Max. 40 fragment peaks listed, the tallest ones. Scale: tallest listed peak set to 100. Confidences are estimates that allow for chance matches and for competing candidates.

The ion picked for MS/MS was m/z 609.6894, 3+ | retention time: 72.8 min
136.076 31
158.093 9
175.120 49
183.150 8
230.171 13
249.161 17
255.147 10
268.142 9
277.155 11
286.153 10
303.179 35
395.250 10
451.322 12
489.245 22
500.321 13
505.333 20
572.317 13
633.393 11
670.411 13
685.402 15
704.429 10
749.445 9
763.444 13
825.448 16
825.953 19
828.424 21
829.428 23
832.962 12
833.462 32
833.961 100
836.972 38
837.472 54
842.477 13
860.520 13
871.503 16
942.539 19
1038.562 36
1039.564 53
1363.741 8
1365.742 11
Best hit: [TMTpro]-SIQRPLPLEGEQR
Estimated probability: 99%
Precursor mass error: +7.0 ppm; Explained intensity: 28%; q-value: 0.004; Species: Mus musculus; Neutral mass: 1826.046 Da
Peak assignments: {"175.12": "y1", "303.18": "y2", "489.25": "y4", "828.42": "y7", "1038.56": "y9", "505.33": "b2", "633.39": "b3", "395.25": "b4(2+)", "500.32": "b6(2+)", "158.09": "y1-17", "286.15": "y2-17"}

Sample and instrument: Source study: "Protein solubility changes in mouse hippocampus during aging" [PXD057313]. The biological source of the sample is Mus musculus. Experimental condition: run type: fraction series; material: hippocampus; fraction: 40. Proteolytic enzyme: trypsin. Spectra were acquired by HCD fragmentation; the instrument was Orbitrap Exploris 480.